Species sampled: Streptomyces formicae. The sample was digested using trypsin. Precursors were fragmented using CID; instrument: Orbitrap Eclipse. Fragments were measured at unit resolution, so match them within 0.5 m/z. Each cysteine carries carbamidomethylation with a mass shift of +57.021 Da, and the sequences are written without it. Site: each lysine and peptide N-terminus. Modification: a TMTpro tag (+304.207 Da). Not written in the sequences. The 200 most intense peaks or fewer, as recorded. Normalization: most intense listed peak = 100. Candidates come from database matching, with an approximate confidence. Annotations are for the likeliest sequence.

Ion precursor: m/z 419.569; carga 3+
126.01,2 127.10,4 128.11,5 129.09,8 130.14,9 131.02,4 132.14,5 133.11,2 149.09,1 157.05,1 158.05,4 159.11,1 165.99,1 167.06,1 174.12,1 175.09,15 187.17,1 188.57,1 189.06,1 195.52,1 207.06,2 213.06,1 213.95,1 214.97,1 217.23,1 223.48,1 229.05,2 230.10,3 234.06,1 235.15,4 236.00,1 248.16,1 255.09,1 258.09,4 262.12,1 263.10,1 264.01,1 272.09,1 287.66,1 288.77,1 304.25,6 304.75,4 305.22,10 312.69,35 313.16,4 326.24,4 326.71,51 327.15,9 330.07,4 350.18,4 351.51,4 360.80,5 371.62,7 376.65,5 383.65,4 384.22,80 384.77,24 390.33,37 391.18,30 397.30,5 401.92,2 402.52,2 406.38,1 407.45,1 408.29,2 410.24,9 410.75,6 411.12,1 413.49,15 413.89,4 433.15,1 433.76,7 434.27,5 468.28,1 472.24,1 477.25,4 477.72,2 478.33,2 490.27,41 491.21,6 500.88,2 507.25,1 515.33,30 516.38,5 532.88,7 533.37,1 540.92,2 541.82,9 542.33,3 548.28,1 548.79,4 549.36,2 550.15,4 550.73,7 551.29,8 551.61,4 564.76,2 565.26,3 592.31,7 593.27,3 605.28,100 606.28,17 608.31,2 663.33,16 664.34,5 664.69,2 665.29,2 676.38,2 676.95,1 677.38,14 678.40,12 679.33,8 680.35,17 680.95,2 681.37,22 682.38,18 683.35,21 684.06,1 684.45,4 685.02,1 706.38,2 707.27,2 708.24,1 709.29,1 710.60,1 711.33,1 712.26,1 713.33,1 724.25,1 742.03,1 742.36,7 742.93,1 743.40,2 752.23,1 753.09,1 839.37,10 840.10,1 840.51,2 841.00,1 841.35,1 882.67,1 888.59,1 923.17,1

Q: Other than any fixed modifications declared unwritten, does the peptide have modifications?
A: No, there is none to report.

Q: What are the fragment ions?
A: 175.09 is y1, 304.25 is y2, 391.18 is y3, 490.27 is y4, 605.28 is y5, 742.36 is y6, 371.62 is y6(2+), 839.37 is y7, 515.33 is b2, 326.71 is b3(2+), 384.22 is b4(2+), 433.76 is b5(2+), 477.25 is b6(2+), 541.82 is b7(2+), 158.05 is y1-NH3, 390.33 is a1, 413.49 is parent-H2O(3+), 491.21 is y4 isotope, 516.38 is b2 isotope, 606.28 is y5 isotope

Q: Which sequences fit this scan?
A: LPHDVSER (confidence 0.99)

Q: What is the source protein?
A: Low-specificity L-threonine aldolase (KY5_0903c, A0A291Q2E9), residues 314 to 321.

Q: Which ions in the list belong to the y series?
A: y1, y2, y3, y4, y5, y6 and y7.